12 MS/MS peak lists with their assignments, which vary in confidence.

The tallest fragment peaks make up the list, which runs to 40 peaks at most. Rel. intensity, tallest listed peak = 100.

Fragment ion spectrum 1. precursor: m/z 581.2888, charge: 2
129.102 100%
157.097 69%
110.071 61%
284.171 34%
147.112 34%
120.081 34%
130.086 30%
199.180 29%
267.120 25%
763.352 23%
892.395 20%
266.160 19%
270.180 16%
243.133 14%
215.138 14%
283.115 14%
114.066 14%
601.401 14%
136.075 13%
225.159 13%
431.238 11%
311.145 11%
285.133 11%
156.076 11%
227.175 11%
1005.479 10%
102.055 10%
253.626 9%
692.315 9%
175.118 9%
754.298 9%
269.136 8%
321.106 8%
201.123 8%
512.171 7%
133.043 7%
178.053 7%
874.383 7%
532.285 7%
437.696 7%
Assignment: [+43.0058]-LLEAC[+57.0215]TFHK [fairly confident]
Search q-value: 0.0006
Ions assigned: 129.10 (a1); 157.10 (b1); 110.07 (immonium H); 284.17 (y2); 147.11 (y1); 120.08 (immonium F); 130.09 (y1-NH3); 763.35 (y6); 892.40 (y7); 266.16 (y2-H2O); 270.18 (b2); 243.13 (internal LE); 215.14 (internal LE-CO); 431.24 (y3); 285.13 (internal FH); 1005.48 (y8); 102.06 (immonium E); 692.32 (y5); 133.04 (immonium C(cam)); 874.38 (y7-H2O); 532.29 (y4); 437.70 (y7-H2O^2)

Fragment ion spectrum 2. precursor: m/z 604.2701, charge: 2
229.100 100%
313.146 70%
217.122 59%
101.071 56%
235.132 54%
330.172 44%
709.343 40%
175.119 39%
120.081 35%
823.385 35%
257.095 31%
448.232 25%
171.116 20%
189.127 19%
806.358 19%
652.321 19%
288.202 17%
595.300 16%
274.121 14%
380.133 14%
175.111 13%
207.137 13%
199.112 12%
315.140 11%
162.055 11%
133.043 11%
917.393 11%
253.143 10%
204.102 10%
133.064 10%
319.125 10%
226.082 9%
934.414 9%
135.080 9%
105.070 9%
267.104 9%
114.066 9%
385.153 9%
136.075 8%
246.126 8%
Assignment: C[+57.0215]LQ[-17.0265]NGGFC[+57.0215]LR [leaning]
Ions assigned: 709.34 (y6); 175.12 (y1); 120.08 (immonium F); 823.39 (y7); 448.23 (y3); 806.36 (y7-NH3); 652.32 (y5); 288.20 (y2); 595.30 (y4); 274.12 (b2); 133.04 (a1); 917.39 (y8-NH3); 934.41 (y8); 385.15 (b3); 246.13 (a2)

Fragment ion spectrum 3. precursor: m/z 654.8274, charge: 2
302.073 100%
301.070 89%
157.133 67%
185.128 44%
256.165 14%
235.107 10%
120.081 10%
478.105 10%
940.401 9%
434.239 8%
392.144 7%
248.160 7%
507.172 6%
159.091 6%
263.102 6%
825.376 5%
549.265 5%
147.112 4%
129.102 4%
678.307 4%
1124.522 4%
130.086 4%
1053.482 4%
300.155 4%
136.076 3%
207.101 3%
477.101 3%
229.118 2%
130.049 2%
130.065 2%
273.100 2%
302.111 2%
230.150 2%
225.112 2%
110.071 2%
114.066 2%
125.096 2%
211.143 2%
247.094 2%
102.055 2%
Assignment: ALAIDFEDWTK [confident]
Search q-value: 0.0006
Ions assigned: 157.13 (a2); 185.13 (b2); 256.17 (b3); 235.11 (internal DF-CO); 120.08 (immonium F); 940.40 (y7); 434.24 (y3); 392.14 (internal DFE); 248.16 (y2); 507.17 (internal DFED); 159.09 (immonium W); 263.10 (internal DF); 825.38 (y6); 549.27 (y4); 147.11 (y1); 129.10 (y1-H2O); 678.31 (y5); 1124.52 (y9); 130.09 (y1-NH3); 1053.48 (y8); 300.16 (internal AID); 229.12 (internal ID); 302.11 (internal DW); 230.15 (y2-H2O); 102.06 (immonium E)

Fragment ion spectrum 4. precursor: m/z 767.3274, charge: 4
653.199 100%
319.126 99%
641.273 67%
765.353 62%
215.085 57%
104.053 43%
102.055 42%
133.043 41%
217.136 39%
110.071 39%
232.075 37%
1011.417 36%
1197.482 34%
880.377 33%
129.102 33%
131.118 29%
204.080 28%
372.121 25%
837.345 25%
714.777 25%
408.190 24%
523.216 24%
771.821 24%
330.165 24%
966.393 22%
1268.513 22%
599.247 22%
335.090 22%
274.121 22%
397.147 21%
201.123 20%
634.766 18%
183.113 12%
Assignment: C[+39.9949]VEAHKEEVTDLMLC[+57.0215]AGEMDGGKDTC[+57.0215]K [doubtful]
Ions assigned: 641.27 (b11^2); 765.35 (y7); 215.09 (a2); 104.05 (immonium M); 102.06 (immonium E); 133.04 (immonium C(cam)); 110.07 (immonium H); 232.08 (internal C[+57.0215]A); 1011.42 (y9); 1197.48 (y11); 880.38 (y8); 129.10 (y1-H2O); 204.08 (internal C[+57.0215]A-CO); 372.12 (b3); 837.35 (b7); 714.78 (y13^2); 408.19 (y3); 523.22 (y4); 330.17 (internal EVT); 966.39 (b8); 1268.51 (y12); 599.25 (y11^2); 274.12 (internal LC[+57.0215]); 201.12 (internal VT); 634.77 (y12^2); 183.11 (internal VT-H2O)

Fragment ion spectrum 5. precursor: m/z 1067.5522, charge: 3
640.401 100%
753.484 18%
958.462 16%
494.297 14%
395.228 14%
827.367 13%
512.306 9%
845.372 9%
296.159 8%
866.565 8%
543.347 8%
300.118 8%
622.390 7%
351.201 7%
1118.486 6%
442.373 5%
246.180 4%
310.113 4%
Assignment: [+43.0058]-EHTFSSLLC[+57.0215]ASDAELSETLSLLLPPTVVK [tentative]
Ions assigned: 640.40 (y6); 753.48 (y7); 958.46 (b8); 494.30 (internal PPTVV); 395.23 (internal PPTV); 827.37 (b7-H2O); 845.37 (b7); 296.16 (internal PPT); 866.57 (y8); 543.35 (y5); 622.39 (y6-H2O); 1118.49 (b9); 246.18 (y2); 310.11 (b2)

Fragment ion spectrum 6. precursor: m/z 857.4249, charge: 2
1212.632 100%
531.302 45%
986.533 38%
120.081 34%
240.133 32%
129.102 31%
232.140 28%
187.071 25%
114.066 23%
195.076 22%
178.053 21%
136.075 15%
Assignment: EGVDTPEGLAVDWIGR [fairly confident]
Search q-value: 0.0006
Ions assigned: 1212.63 (y11); 531.30 (y4); 986.53 (y9); 232.14 (y2); 187.07 (b2)

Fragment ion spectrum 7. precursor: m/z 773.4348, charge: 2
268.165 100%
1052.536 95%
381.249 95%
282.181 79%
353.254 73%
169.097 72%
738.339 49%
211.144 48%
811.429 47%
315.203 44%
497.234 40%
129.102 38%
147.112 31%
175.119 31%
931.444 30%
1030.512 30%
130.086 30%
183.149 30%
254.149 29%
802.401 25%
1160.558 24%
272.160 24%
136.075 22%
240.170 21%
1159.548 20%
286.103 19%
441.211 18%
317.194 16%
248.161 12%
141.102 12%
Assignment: LPAVLPGSPGLNDPAK [fairly confident]
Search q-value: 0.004
Ions assigned: 268.17 (internal PAV); 1052.54 (y11); 381.25 (b4); 282.18 (b3); 353.25 (a4); 169.10 (internal PA); 211.14 (b2); 811.43 (y8); 315.20 (y3); 497.23 (internal PGLND); 129.10 (y1-H2O); 147.11 (y1); 130.09 (y1-NH3); 183.15 (a2); 141.10 (internal PA-CO)

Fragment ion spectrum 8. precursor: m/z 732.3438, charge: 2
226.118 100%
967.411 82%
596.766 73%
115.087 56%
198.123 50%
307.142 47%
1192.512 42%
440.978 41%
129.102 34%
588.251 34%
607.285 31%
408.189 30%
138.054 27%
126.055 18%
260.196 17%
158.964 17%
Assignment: ASLPQGSSEGAATC[+57.0215]K [fairly confident]
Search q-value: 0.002
Ions assigned: 226.12 (internal PQ); 967.41 (y10); 596.77 (y12^2); 198.12 (internal PQ-CO); 307.14 (y2); 1192.51 (y12); 129.10 (y1-H2O); 588.25 (y12-NH3^2); 607.29 (y6); 408.19 (y3)

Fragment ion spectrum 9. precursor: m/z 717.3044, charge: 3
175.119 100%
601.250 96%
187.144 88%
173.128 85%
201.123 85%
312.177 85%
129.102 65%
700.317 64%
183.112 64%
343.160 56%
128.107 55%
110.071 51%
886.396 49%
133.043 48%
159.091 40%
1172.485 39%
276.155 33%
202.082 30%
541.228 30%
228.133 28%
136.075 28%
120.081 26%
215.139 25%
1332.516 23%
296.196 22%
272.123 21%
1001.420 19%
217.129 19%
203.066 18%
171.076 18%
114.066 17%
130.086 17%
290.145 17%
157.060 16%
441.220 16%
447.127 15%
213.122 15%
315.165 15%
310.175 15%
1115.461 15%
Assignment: VTINSDSTC[+57.0215]GNDWVC[+57.0215]EHR [confident]
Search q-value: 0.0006
Ions assigned: 175.12 (y1); 601.25 (y4); 187.14 (internal TI-CO); 173.13 (a2); 201.12 (b2); 312.18 (y2); 700.32 (y5); 183.11 (b2-H2O); 110.07 (immonium H); 886.40 (y6); 133.04 (immonium C(cam)); 159.09 (immonium W); 1172.49 (y9); 202.08 (internal NS); 228.13 (internal IN); 215.14 (internal TI); 1332.52 (y10); 296.20 (b3-H2O); 1001.42 (y7); 203.07 (internal SD); 441.22 (y3); 447.13 (internal C[+57.0215]GND); 315.17 (internal INS); 1115.46 (y8)

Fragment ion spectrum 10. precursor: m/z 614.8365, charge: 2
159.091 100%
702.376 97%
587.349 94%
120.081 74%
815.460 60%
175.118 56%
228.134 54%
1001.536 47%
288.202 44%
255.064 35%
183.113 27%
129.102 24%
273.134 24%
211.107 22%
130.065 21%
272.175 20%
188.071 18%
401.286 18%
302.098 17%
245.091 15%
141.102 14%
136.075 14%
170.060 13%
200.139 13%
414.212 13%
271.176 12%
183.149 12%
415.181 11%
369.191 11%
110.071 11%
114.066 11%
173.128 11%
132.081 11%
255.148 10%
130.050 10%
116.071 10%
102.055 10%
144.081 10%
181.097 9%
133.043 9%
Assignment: INWIDGEILR [confident]
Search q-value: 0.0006
Ions assigned: 159.09 (immonium W); 702.38 (y6); 587.35 (y5); 815.46 (y7); 175.12 (y1); 228.13 (b2); 1001.54 (y8); 288.20 (y2); 211.11 (b2-NH3); 401.29 (y3); 302.10 (internal DGE); 200.14 (a2); 414.21 (b3); 271.18 (y2-NH3); 415.18 (internal IDGE); 102.06 (immonium E)

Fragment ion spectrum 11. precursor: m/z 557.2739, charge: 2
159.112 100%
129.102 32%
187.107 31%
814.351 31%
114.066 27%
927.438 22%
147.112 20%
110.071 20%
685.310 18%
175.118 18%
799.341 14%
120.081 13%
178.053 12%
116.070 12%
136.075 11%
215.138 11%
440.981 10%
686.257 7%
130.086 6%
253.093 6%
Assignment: SVIEGSDLSGK, carrying a sodium ion in place of a proton (+21.982 Da) at an undetermined site [tentative]
Ions assigned: 159.11 (a2); 129.10 (y1-H2O); 187.11 (b2); 814.35 (y8); 927.44 (y9); 147.11 (y1); 685.31 (y7); 130.09 (y1-NH3)

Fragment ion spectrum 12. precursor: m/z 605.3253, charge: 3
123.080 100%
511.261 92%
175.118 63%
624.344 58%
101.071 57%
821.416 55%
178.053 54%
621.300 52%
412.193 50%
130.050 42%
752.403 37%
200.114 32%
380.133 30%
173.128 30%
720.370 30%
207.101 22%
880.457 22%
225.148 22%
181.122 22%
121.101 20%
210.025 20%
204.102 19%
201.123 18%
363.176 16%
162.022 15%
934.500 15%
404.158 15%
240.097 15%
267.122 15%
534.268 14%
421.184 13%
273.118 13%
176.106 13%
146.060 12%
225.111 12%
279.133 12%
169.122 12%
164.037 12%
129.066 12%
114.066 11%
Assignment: [+43.0058]-RPDVLQQLTVSIMDR [fairly confident]
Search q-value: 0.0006
Ions assigned: 511.26 (b4); 175.12 (y1); 624.34 (b5); 101.07 (immonium Q); 821.42 (y7); 621.30 (y5); 412.19 (b3); 752.40 (b6); 200.11 (b1); 173.13 (internal TV-CO); 720.37 (y6); 880.46 (b7); 201.12 (internal TV); 934.50 (y8); 404.16 (y3-NH3); 534.27 (y4); 421.18 (y3); 273.12 (y2-NH3)

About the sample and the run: Species: Rattus norvegicus. Digest: trypsin.